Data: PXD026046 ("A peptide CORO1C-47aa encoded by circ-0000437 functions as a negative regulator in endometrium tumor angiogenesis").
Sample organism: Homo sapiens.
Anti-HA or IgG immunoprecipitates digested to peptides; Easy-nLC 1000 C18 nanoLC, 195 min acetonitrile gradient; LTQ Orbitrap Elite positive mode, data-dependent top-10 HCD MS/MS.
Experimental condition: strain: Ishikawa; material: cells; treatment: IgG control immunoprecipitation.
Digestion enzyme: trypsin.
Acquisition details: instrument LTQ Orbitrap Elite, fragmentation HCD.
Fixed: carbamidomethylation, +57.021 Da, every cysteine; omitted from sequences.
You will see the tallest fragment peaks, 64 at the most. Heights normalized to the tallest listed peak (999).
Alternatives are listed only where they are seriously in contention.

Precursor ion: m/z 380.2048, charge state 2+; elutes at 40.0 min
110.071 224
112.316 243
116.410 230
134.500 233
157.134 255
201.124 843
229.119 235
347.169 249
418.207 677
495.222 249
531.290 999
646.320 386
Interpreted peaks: y3 +GRD = 347.169, y4 +A = 418.207, y5 +L = 531.290, y6 +D = 646.320, b2 +LD = 229.119, a2 = 201.124
Peptide: LDLAGRD
Reliability: 0.75
Alternatives: LDIAGRD 0.25